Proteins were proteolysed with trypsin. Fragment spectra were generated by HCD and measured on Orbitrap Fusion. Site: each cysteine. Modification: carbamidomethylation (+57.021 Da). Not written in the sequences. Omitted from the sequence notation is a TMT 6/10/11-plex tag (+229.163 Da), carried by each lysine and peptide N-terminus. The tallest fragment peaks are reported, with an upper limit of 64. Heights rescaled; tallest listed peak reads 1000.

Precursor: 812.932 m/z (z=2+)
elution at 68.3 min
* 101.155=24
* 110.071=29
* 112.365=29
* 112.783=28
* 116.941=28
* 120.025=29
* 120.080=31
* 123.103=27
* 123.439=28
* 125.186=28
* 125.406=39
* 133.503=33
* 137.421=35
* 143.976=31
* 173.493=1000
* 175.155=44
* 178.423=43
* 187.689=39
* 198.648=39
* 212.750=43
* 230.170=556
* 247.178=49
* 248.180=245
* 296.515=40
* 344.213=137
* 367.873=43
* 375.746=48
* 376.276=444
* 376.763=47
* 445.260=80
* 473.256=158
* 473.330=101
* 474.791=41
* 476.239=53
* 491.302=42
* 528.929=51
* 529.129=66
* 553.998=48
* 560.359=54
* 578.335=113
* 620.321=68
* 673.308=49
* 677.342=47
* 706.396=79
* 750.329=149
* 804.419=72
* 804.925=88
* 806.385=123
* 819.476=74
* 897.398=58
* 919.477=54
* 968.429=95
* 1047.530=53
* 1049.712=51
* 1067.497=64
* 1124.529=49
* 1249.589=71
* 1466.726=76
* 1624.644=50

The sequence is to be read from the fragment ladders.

Precursor m/z 812.932, charge 2+, neutral mass 1623.849 Da.

From the C-terminus, the y series, with water plus one proton (19.018) as its origin:
y1 376.276: +357.258 = K(+229.16)
y2 491.302: +115.026 = D
y3 578.335: +87.033 = S
y4 706.396: +128.061 = Q
y5 819.476: +113.080 = L/I
How far from the last y ion to MH+? 805.38 = an unassigned stretch

b ions in order from the N-terminus, measured from a proton (1.007):
b1 344.213: +343.206 = N with the terminal +229.16
b2 473.256: +129.043 = E
b3 620.321: +147.065 = F
b4 677.342: +57.021 = G
b5 806.385: +129.043 = E
b6 919.477: +113.092 = L/I
b7 1047.530: +128.053 = Q
b9 1249.589: +202.059 = a gap, perhaps A + M, or D + S
What is left from the last b ion to MH+ less water: 357.26 = K(+229.16)

With a calculated mass of 1623.851 Da, NEFGEIQSDK is the matched peptide. Caveat: nothing in these steps tells L from I.

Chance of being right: 0.99
Labelled peaks: 120.08 immonium F | 230.17 whole tag | 344.21 b1 | 376.28 y1 | 445.26 a2 | 473.26 b2 | 491.30 y2 | 578.34 y3 | 620.32 b3 | 677.34 b4 | 706.40 y4 | 804.42 precursor-NH3²⁺ | 804.93 precursor-NH3²⁺ M+1 | 806.39 b5 | 819.48 y5 | 919.48 b6 | 1047.53 b7 | 1249.59 b9
Likely interfering peptide: STGCDFAVSPK, charge 2, m/z 813.93; its peaks: 473.33 y2 | 560.36 y3 | 750.33 b5 | 897.40 b6 | 968.43 b7 | 1067.50 b8